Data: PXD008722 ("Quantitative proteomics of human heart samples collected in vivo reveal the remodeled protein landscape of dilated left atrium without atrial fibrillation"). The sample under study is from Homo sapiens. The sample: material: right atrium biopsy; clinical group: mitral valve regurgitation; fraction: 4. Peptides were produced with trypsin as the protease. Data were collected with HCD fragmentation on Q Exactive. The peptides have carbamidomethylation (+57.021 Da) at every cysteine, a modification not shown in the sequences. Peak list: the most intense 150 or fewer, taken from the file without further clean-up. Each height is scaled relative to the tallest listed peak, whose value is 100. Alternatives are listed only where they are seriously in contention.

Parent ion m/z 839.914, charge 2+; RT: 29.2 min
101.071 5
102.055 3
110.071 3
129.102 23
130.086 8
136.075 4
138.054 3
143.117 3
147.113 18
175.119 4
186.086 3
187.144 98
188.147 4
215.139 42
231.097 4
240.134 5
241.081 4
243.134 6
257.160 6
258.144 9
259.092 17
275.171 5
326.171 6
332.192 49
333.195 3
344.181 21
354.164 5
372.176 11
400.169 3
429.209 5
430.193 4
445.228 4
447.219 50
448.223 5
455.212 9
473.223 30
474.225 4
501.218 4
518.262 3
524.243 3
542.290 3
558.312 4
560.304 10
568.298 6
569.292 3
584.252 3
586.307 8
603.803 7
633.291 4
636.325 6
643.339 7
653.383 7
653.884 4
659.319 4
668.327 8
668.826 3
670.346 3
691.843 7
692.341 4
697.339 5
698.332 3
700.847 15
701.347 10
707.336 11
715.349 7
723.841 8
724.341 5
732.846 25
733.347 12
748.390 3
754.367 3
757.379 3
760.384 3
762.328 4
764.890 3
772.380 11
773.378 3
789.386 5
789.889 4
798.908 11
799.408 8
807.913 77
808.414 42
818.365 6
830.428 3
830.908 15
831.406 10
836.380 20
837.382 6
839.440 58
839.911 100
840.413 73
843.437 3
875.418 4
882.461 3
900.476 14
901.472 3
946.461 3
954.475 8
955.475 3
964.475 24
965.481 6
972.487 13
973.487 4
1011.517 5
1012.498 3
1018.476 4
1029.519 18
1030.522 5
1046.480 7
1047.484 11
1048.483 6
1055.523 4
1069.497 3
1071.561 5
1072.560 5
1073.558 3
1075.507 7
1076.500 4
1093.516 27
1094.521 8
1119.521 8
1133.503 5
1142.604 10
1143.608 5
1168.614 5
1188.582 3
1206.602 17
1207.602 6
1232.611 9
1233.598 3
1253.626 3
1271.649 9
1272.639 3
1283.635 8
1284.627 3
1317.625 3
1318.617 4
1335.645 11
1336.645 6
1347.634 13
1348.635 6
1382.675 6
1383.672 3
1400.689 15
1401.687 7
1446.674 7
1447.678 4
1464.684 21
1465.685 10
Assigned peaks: 147.113: y1 +K | 275.171: y2 +Q | 332.192: y3 +G | 447.219: y4 +N[Deamidated] | 560.304: y5 +L | 707.336: y6 +M[Oxidation] | 836.380: y7 +E | 964.475: y8 +K | 1093.516: y9 +E | 1206.602: y10 +L | 603.803: y10^2 | 1335.645: y11 +E | 668.327: y11^2 | 1464.684: y12 +E | 732.846: y12^2 | 789.386: y13^2 +I | 215.139: b2 +TI | 344.181: b3 +E | 473.223: b4 +E | 586.307: b5 +L | 715.349: b6 +E | 843.437: b7 +K | 972.487: b8 +E | 1119.521: b9 +M[Oxidation] | 1232.611: b10 +L | 1347.634: b11 +N[Deamidated] | 129.102: y1-H2O | 130.086: y1-NH3 | 257.160: y2-H2O | 258.144: y2-NH3 | 429.209: y4-H2O | 430.193: y4-NH3 | 643.339: y6-CH4SO | 772.380: y7-CH4SO | 818.365: y7-H2O | 900.476: y8-CH4SO | 946.461: y8-H2O | 1029.519: y9-CH4SO | 1075.507: y9-H2O | 1142.604: y10-CH4SO | 1188.582: y10-H2O | 1271.649: y11-CH4SO | 1317.625: y11-H2O | 1318.617: y11-NH3 | 636.325: y11-CH4SO^2 | 659.319: y11-H2O^2 | 1400.689: y12-CH4SO | 1446.674: y12-H2O | 700.847: y12-CH4SO^2 | 723.841: y12-H2O^2 | 326.171: b3-H2O | 455.212: b4-H2O | 568.298: b5-H2O | 697.339: b6-H2O | 954.475: b8-H2O | 1055.523: b9-CH4SO | 1168.614: b10-CH4SO | 1283.635: b11-CH4SO | 187.144: a2 | 445.228: a4 | 558.312: a5 | 807.913: parent-CH4SO^2 | 830.908: parent-H2O^2 | 839.911: parent^2 | 186.086: internal-GQ | 231.097: internal-EE-CO | 241.081: internal-EE-H2O | 243.134: internal-IE | 259.092: internal-EE | 354.164: internal-IEE-H2O | 372.176: internal-IEE | 501.218: internal-EELE | 518.262: internal-KEM[Oxidation]L | 101.071: imm(Q) | 102.055: imm(E) | 188.147: a2 13C | 333.195: y3 13C | 448.223: y4 13C | 474.225: b4 13C | 668.826: y11^2 13C | 701.347: y12-CH4SO^2 13C | 724.341: y12-H2O^2 13C | 733.347: y12^2 13C | 773.378: y7-CH4SO 13C | 789.889: y13^2 13C | 808.414: parent-CH4SO^2 13C | 831.406: parent-H2O^2 13C | 837.382: y7 13C | 840.413: parent^2 13C | 901.472: y8-CH4SO 13C | 955.475: b8-H2O 13C | 965.481: y8 13C | 973.487: b8 13C | 1030.522: y9-CH4SO 13C | 1094.521: y9 13C | 1143.608: y10-CH4SO 13C | 1207.602: y10 13C | 1336.645: y11 13C | 1348.635: b11 13C | 1401.687: y12-CH4SO 13C | 1447.678: y12-H2O 13C | 1465.685: y12 13C
Candidate peptides:
  TIEELEKEM[Oxidation]LN[Deamidated]GQK: 99%
Modifications: oxidation on M9 and deamidation on N11
Calculated monoisotopic mass: 1677.8131 Da
Bond coverage: 13 of 13
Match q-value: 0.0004
Source protein: Glycerol-3-phosphate dehydrogenase 1-like protein (GPD1L, Q8N335)
Location: 285-298
Species: Homo sapiens